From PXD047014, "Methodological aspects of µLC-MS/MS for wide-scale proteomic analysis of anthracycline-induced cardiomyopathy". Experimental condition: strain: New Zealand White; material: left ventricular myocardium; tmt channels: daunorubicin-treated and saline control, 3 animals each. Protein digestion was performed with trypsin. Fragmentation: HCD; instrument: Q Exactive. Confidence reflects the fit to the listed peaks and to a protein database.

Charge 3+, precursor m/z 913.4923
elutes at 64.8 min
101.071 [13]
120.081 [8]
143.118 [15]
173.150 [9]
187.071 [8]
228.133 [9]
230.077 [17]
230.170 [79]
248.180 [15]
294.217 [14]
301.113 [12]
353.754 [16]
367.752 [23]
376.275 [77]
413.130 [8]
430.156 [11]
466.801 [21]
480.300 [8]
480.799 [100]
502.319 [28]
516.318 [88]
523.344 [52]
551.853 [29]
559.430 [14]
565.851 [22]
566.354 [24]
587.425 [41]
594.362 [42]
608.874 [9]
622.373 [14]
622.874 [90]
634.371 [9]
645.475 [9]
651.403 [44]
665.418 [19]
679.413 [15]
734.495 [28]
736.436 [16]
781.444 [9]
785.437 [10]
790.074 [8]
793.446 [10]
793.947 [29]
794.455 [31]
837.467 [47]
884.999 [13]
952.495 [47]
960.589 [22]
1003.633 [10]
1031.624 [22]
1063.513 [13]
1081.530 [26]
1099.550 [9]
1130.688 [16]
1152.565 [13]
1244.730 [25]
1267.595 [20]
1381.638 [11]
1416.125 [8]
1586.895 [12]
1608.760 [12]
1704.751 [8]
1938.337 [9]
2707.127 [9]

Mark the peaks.
m/z 376.275: y1
m/z 523.344: y2
m/z 651.403: y3
m/z 837.467: y5
m/z 952.495: y6
m/z 1081.530: y7
m/z 1152.565: y8
m/z 1267.595: y9
m/z 1381.638: y10
m/z 1608.760: y13
m/z 587.425: b1
m/z 294.217: b1++
m/z 734.495: b2
m/z 367.752: b2++
m/z 960.589: b4
m/z 480.799: b4++
m/z 1031.624: b5
m/z 516.318: b5++
m/z 1130.688: b6
m/z 565.851: b6++
m/z 594.362: b7++
m/z 1244.730: b8
m/z 622.874: b8++
m/z 679.413: b9++
m/z 736.436: b10++
m/z 1586.895: b11
m/z 793.947: b11++
m/z 634.371: y3-NH3
m/z 1063.513: y7-H2O
m/z 785.437: b11-NH3++
m/z 1099.550: b17-H2O++
m/z 559.430: a1
m/z 1003.633: a5
m/z 187.071: internal DA
m/z 228.133: internal IN
m/z 230.077: internal ND
m/z 301.113: internal NDA
m/z 430.156: internal NDAE
m/z 101.071: immonium Q
m/z 120.081: immonium F
m/z 230.170: tag ion
m/z 566.354: b6++ M+1
m/z 794.455: b11++ M+1

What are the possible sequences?
1) (+229.16)-K(+229.16)FPEAVGGINDAEDGEQFK(+229.16)	secure

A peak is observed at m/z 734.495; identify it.
m/z 734.495 corresponds to b2, i.e. the first 2 residues (KF), charge 1+.

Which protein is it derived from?
Nebulin-related-anchoring protein (NRAP, G1T0G9), residues 78 to 96.

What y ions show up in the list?
y1, y2, y3, y5, y6, y7, y8, y9, y10 and y13.